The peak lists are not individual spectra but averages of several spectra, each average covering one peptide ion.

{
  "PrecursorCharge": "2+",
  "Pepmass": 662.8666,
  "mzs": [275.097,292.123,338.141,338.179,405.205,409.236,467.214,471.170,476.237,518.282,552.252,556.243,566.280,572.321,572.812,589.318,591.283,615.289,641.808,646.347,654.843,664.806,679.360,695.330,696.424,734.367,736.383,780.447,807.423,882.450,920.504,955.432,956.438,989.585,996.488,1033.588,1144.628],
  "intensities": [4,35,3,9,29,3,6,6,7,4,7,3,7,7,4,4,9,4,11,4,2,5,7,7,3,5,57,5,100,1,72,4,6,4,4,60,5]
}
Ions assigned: y2 (338.18); y3 (467.21); y4 (566.28); y5 (679.36); y6 (736.38); y7 (807.42); y8 (920.50); y9 (1033.59); b2 (292.12); b3 (405.21); b4 (518.28); b5 (589.32); b6 (646.35); y10-NH3 (1144.63); y10-H2O++ (572.32); y10-NH3++ (572.81); b2-NH3 (275.10)
Call: YQIIAGLVEYR
Confidence in the match: 99%
Modified residues: none; Calculated monoisotopic mass: 1323.7187 Da

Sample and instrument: Organism: Zea mays. For these spectra the fragmentation method was CID.